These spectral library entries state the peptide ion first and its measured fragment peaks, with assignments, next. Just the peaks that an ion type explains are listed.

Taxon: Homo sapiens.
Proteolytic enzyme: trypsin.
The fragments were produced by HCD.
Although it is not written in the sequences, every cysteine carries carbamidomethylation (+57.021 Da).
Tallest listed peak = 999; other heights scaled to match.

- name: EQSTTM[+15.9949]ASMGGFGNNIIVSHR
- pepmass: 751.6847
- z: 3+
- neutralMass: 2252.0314
M/Z       Abund     Ion
-----------------------------
110.072   34        immonium H
120.081   184       immonium F
175.119   389       y(1)
219.081   55        internal-M[+15.9949]A
225.098   45        internal-SH
240.098   480       b(2)-H2O
258.110   33        b(2)
312.178   173       y(2)
327.130   141       b(3)-H2O
399.211   735       y(3)
498.279   754       y(4)
607.326   45        y(11)(2+)
611.362   999       y(5)
724.444   223       y(6)
744.870   57        y(14)(2+)
838.491   150       y(7)
952.522   37        y(8)
1009.561  417       y(9)
1156.632  35        y(10)
1213.641  120       y(11)
1270.675  199       y(12)
Confidence in the match: 0.98